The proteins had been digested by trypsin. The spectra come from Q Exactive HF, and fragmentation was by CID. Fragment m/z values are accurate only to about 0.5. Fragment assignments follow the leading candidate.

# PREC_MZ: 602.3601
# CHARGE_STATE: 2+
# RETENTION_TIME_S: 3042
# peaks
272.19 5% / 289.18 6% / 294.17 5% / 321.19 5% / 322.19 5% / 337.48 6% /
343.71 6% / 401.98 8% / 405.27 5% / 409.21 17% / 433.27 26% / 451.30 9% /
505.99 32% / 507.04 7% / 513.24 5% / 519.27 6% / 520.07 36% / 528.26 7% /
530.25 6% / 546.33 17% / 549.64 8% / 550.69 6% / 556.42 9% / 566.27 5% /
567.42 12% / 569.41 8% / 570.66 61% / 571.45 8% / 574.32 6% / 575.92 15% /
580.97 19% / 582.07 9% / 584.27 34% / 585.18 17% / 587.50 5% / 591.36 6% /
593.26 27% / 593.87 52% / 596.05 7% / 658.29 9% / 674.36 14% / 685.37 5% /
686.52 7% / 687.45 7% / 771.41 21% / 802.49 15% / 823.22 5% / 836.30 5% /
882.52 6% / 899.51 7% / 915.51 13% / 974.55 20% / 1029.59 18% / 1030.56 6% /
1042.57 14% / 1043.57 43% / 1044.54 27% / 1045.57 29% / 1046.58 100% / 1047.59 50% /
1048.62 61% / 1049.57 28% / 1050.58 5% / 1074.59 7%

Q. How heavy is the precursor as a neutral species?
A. That works out to 1202.706 Da: (m/z − 1.00728) × 2.

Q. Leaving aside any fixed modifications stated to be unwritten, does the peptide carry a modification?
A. Yes, it is modified: a TMTpro tag on the N-terminus.

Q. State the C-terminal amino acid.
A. Arginine, R.

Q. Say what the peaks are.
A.
  289.18 y2
  530.25 y4
  658.29 y5
  771.41 y6
  433.27 b1
  546.33 b2
  674.36 b3
  802.49 b4
  915.51 b5
  1029.59 b6
  272.19 y2-NH3
  513.24 y4-NH3
  528.26 b2-H2O
  405.27 a1
  593.26 prec-H2O^2+
  1030.56 b6 M+1

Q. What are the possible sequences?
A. [TMTpro]-QIQQLNR (very high, 99%)

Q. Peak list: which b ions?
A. b1, b2, b3, b4, b5 and b6.

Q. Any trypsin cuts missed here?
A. None were missed.

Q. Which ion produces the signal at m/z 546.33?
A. What appears at m/z 546.33 is b2, namely the first 2 residues (QI), charge 1+.

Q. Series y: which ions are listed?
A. y2, y4, y5 and y6.